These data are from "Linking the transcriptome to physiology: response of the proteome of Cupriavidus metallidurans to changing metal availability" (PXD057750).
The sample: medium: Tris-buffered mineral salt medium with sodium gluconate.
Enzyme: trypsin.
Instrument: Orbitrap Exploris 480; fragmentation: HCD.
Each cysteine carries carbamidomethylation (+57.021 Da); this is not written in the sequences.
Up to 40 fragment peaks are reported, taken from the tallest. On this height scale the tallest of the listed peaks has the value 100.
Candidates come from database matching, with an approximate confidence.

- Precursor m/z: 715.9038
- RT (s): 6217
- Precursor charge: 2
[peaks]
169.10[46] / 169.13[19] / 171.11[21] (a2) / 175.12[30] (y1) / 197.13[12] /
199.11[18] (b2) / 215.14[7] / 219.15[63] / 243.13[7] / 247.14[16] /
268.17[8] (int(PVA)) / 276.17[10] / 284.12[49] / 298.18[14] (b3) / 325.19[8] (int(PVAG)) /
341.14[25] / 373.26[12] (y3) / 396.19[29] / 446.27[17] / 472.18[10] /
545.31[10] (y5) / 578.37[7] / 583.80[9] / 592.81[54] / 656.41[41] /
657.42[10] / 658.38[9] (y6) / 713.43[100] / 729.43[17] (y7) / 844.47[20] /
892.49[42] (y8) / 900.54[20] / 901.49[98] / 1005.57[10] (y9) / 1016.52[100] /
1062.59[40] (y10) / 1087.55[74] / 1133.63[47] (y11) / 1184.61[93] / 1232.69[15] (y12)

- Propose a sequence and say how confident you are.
  TPVAGIYAIGDVVR
P(correct): 99%

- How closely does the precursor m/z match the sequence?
  The calculated m/z is 715.9037, so the error is +0.1 ppm.